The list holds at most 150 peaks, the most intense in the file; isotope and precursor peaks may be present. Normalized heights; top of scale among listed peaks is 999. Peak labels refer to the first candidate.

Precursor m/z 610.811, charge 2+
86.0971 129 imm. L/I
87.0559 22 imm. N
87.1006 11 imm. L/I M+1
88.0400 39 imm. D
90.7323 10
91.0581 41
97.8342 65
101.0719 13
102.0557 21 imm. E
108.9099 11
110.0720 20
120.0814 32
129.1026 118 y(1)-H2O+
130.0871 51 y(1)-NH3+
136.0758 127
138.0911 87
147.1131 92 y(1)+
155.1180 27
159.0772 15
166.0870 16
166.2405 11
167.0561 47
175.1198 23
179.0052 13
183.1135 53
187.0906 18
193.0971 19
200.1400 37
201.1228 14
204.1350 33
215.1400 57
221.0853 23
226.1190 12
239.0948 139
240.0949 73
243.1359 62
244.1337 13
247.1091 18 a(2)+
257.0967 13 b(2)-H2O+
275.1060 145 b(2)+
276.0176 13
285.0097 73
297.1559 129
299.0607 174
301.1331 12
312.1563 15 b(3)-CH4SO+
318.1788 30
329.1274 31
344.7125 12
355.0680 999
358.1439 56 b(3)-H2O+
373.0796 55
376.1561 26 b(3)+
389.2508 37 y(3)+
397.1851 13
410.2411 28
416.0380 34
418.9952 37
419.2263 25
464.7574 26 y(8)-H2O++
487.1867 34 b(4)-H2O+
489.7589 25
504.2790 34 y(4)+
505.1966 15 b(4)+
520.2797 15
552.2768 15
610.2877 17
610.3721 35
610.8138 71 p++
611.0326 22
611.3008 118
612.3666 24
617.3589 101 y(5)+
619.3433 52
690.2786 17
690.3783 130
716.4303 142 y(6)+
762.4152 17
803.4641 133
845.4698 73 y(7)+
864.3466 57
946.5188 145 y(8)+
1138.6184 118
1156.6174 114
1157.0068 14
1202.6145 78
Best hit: (fo)-VM(ox)TEVLDNKK
Probability: 85%
Calculated monoisotopic mass: 1219.6118 Da; Organism: Flavobacterium johnsoniae; Observed mass: 1219.607 Da; Order not fixed by the main ion series: V1-M2, N8-K9

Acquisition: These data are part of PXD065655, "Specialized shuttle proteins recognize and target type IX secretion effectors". Sample: Flavobacterium johnsoniae. Experimental condition: strain: CJ1827 (streptomycin-resistant derivative of ATCC 17061); material: cell lysate; medium: Casitone Yeast Extract (CYE); extract: anti-GFP co-immunoprecipitation after DSSO cross-linking. Protease: trypsin. MS instrument: Q Exactive Plus. Fragment m/z values are singly charged equivalents where a charge could be assigned, and as recorded otherwise.